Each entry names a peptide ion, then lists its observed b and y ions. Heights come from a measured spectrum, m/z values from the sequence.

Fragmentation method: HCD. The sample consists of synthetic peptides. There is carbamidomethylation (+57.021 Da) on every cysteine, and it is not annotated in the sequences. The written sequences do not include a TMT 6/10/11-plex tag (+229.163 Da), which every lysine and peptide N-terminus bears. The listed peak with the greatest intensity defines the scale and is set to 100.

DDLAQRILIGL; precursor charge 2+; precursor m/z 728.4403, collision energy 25
302.207 [7] <y3>
345.197 [21] <b1>
460.224 [51] <b2>
464.756 [12] <b6^2+>
521.298 [9] <b7^2+>
573.308 [6] <b3>
577.840 [29] <b8^2+>
634.382 [100] <b9^2+>
644.345 [6] <b4>
662.893 [25] <b10^2+>
772.404 [6] <b5>
812.535 [4] <y7>
883.572 [6] <y8>
996.656 [33] <y9>
1111.683 [12] <y10>

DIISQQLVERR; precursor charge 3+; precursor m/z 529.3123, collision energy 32
166.114 [100] <y2^2+>
175.119 [44] <y1>
230.635 [1] <y3^2+>
280.169 [3] <y4^2+>
331.220 [9] <y2>
336.711 [6] <y5^2+>
345.197 [17] <b1>
400.741 [6] <y6^2+>
458.281 [60] <b2>
460.263 [10] <y3>
464.770 [4] <y7^2+>
508.286 [8] <y8^2+>
559.331 [18] <y4>
564.828 [9] <y9^2+>
571.365 [74] <b3>
621.370 [45] <y10^2+>
658.397 [33] <b4>
672.415 [12] <y5>
706.409 [36] <b10^2+>
786.456 [25] <b5>
800.474 [6] <y6>
914.514 [24] <b6>
928.532 [2] <y7>
1015.564 [3] <y8>
1027.599 [8] <b7>
1126.667 [6] <b8>
1255.710 [25] <b9>

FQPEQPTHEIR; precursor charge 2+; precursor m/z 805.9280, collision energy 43
175.119 [46] <y1>
288.203 [57] <y2>
377.239 [100] <b1>
417.246 [6] <y3>
505.297 [86] <b2>
554.305 [15] <y4>
662.330 [9] <b9^2+>
731.393 [31] <b4>
752.405 [25] <y6>
859.451 [35] <b5>
880.464 [17] <y7>
1009.506 [5] <y8>
1057.552 [13] <b7>
1106.559 [37] <y9>
1234.617 [7] <y10>

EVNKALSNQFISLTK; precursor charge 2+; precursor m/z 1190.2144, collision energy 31
376.276 [100] <y1>
477.323 [60] <y2>
590.407 [20] <y3>
677.440 [80] <y4>
790.524 [20] <y5>
795.456 [40] <b10^2+>
851.998 [20] <b11^2+>
895.514 [40] <b12^2+>
929.582 [40] <b4>
937.592 [20] <y6>
952.056 [20] <b13^2+>
961.577 [40] <y13^2+>
1000.619 [40] <b5>
1002.580 [40] <b14^2+>
1011.112 [60] <y14^2+>
1065.651 [20] <y7>
1113.703 [60] <b6>
1179.693 [20] <y8>
1266.725 [40] <y9>
1314.778 [20] <b8>
1379.810 [20] <y10>
1442.837 [20] <b9>
1450.847 [40] <y11>
1589.905 [20] <b10>
1702.989 [40] <b11>

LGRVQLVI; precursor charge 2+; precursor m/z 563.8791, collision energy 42
132.102 [28] <y1>
231.170 [37] <y2>
328.226 [12] <b4^2+>
343.254 [32] <b1>
392.256 [100] <b5^2+>
392.756 [34] <y7^2+>
448.798 [49] <b6^2+>
498.332 [34] <b7^2+>
556.377 [9] <b3>
655.445 [43] <b4>
783.504 [20] <b5>
784.504 [53] <y7>

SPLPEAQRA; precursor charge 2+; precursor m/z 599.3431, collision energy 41
246.156 [11] <y2>
317.202 [67] <b1>
374.215 [20] <y3>
445.252 [39] <y4>
527.339 [100] <b3>
554.819 [6] <b8^2+>
671.347 [49] <y6>
753.434 [47] <b5>
784.431 [9] <y7>
824.472 [18] <b6>
881.484 [66] <y8>
952.530 [9] <b7>

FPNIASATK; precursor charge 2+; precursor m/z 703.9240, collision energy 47
376.276 [54] <y1>
377.239 [100] <b1>
474.291 [7] <b2>
477.323 [34] <y2>
548.361 [20] <y3>
588.334 [27] <b3>
635.393 [27] <y4>
701.418 [9] <b4>
706.430 [22] <y5>
772.456 [6] <b5>
819.514 [5] <y6>
859.488 [4] <b6>
930.525 [1] <b7>
933.557 [2] <y7>
1030.609 [5] <y8>

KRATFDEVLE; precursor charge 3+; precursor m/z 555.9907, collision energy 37
148.060 [12] <y1>
261.145 [8] <y2>
531.845 [1] <b5^2+>
589.358 [68] <b6^2+>
653.880 [100] <b7^2+>
703.414 [20] <b8^2+>
759.956 [2] <b9^2+>
1177.709 [1] <b6>
1306.752 [2] <b7>

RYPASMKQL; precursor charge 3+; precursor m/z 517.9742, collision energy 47
132.102 [37] <y1>
193.639 [100] <b1^2+>
260.160 [4] <y2>
275.171 [9] <b2^2+>
323.697 [17] <b3^2+>
359.216 [20] <b4^2+>
386.271 [93] <b1>
402.732 [40] <b5^2+>
468.252 [18] <b6^2+>
549.335 [22] <b2>
583.826 [6] <y8^2+>
617.418 [43] <y3>
646.387 [9] <b3>
717.424 [13] <b4>
748.459 [15] <y4>
804.457 [26] <b5>
835.491 [24] <y5>
906.528 [16] <y6>
935.497 [45] <b6>
1003.581 [13] <y7>

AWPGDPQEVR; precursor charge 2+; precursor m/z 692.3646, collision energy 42
175.119 [29] <y1>
274.187 [31] <y2>
301.207 [61] <b1>
403.230 [2] <y3>
487.287 [25] <b2>
531.289 [1] <y4>
628.341 [100] <y5>
641.361 [3] <b4>
756.388 [23] <b5>
897.442 [4] <y8>
1083.522 [1] <y9>

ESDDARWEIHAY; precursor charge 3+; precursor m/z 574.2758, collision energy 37
182.081 [12] <y1>
253.118 [5] <y2>
359.213 [3] <b1>
390.177 [3] <y3>
446.245 [2] <b2>
452.222 [6] <b6^2+>
523.264 [3] <y8^2+>
545.262 [6] <b7^2+>
561.272 [10] <b3>
609.783 [100] <b8^2+>
666.325 [44] <b9^2+>
676.299 [39] <b4>
734.855 [6] <b10^2+>
747.336 [2] <b5>
1218.559 [2] <b8>